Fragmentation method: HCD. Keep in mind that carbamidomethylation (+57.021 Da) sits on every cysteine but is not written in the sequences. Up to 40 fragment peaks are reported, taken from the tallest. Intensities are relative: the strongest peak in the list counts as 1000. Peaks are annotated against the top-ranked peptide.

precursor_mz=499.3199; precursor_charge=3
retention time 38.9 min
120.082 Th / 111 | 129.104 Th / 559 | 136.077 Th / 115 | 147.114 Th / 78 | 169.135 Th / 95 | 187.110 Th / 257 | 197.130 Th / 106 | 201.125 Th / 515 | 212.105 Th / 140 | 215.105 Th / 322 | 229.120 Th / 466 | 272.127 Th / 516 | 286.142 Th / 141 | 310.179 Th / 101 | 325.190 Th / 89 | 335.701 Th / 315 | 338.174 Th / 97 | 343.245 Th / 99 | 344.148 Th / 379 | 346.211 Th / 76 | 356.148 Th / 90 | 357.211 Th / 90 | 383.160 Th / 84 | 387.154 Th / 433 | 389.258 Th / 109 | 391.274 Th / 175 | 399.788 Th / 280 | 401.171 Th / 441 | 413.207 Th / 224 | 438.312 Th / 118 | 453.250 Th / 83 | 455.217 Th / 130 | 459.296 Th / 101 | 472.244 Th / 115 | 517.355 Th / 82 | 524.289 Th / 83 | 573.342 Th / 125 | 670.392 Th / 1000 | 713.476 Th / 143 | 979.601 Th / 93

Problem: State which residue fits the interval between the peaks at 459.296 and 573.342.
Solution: The gap comes to 114.046. The residue that fits is asparagine (N), residue mass 114.043.

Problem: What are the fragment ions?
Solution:
| m/z | ion |
|---|---|
| 147.114 | y1 |
| 346.211 | y3 |
| 459.296 | y4 |
| 573.342 | y5 |
| 670.392 | y6 |
| 335.701 | y6^2+ |
| 979.601 | y9 |
| 389.258 | b3 |
| 517.355 | b4 |
| 713.476 | b6 |
| 129.104 | y1-18 |
| 201.125 | y2-17 |
| 325.190 | internal IPN |
| 438.312 | internal LKPV |
| 453.250 | internal PNIQ |
| 524.289 | internal PNIQA |
| 120.082 | imm(F) |

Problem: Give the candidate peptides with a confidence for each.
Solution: {"KFLKPVIPNIQAK": "very strong"}

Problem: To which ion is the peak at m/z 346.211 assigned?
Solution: You are looking at y3 at m/z 346.211, which corresponds to the last 3 residues (QAK), charge 1+.

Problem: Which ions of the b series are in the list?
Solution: b3, b4 and b6.